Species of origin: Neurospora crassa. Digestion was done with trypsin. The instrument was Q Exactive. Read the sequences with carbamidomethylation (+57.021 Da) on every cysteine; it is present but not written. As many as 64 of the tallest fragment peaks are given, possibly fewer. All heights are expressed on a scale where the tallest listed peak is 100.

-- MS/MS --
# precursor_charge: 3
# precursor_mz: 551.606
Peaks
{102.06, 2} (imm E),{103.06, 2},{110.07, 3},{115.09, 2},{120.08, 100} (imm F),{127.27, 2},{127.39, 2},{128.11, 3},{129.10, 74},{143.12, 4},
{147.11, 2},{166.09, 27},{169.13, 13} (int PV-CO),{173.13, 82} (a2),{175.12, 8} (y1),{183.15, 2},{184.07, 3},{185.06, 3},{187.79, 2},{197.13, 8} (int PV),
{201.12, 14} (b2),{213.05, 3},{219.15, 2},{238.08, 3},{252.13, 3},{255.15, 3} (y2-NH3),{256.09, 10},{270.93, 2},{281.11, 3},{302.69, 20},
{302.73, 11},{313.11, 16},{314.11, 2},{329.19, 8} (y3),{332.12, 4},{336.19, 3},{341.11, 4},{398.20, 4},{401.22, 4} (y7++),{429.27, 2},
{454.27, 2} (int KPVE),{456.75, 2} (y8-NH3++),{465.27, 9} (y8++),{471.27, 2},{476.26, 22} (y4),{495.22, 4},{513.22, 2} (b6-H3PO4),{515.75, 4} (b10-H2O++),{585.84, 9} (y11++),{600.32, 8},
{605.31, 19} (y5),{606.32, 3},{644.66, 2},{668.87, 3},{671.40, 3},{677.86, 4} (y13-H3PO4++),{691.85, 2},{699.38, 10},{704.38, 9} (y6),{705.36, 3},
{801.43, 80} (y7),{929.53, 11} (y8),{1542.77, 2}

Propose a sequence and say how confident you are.
SLS[Phospho]DAGIKPVEFGPR
Confidence: 99%
Could also be: none in contention